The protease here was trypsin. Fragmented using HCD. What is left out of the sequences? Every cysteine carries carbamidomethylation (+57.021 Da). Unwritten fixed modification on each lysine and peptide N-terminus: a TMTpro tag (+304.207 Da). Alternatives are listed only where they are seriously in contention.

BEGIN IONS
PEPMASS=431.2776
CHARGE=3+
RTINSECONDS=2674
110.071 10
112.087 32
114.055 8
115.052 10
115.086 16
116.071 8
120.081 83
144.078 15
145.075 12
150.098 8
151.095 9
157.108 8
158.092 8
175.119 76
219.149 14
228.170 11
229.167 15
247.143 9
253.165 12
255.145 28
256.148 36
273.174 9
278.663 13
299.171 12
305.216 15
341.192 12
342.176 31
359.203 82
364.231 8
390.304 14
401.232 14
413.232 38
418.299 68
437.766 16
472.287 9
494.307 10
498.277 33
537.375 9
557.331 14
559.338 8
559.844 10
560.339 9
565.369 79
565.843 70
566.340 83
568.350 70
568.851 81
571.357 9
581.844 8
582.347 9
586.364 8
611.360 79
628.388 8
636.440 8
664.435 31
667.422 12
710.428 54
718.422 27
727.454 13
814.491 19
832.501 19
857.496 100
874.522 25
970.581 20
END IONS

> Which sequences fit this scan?
LFVIRPSR
Probability correct: 0.99
Close rivals: nothing close

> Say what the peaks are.
ion	m/z
imm(R-NH3)	112.087
imm(F)	120.081
y1-H2O	157.108
y1-NH3	158.092
y1	175.119
int FV-CO	219.149
int FV	247.143
whole tag	305.216
y3-H2O	341.192
y3-NH3	342.176
y3	359.203
y6 2+	364.231
a1	390.304
b1	418.299
y7 2+	437.766
y4-NH3	498.277
a2	537.375
b2	565.369
y5-NH3	611.360
y5	628.388
a3	636.440
b3	664.435
y6-NH3	710.428
y6	727.454
y7-NH3	857.496
y7	874.522

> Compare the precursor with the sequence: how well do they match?
The m/z should be 431.2772 in theory, so the error is +1.0 ppm.

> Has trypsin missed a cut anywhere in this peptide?
No site was missed.

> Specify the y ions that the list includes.
y1, y3, y5, y6 and y7.